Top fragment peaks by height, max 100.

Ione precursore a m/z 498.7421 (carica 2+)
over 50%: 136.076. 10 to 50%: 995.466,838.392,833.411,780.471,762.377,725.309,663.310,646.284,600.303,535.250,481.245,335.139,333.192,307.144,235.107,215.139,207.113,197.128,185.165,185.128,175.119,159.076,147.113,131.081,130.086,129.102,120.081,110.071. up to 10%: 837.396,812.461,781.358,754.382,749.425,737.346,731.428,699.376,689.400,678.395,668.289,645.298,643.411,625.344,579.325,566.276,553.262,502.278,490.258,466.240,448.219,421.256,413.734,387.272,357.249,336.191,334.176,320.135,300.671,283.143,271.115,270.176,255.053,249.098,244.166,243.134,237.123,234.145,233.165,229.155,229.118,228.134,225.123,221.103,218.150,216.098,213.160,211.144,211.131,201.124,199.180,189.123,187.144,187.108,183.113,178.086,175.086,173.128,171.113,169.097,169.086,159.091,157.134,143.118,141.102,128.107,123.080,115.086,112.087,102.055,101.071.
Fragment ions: y1 147.11, y2 333.19, y3 448.22, y4 535.25, y5 663.31, y6 762.38, y7 833.41, b2 235.11, b3 334.18, y1-H2O 129.10, y1-NH3 130.09, y5-H2O 645.30, b6-H2O 646.28, a2 207.11, imm(Q) 101.07, imm(Y) 136.08, imm(W) 159.09
Top hit: YAVQSDWK
Estimated probability: 0.99
Also possible: none found
PTMs: none; Elemental formula: C46H65N11O14; Error: -1.6 ppm; Bond coverage: 7 of 7; Measured neutral mass: 995.470 Da; Residues whose order the peaks leave open: none

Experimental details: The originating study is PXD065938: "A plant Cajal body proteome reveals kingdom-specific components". Sample organism: Nicotiana benthamiana. Experimental condition: material: leaf nuclear fractions and isolated Cajal bodies; extract: fluorescence-activated sorted nuclei and particles, crosslink reversed; method: label-free, Orbitrap Exploris 480, top20 HCD; pooled peak list. Proteins were proteolysed with trypsin. The software merged each recognised isotope cluster into one peak at charge 1.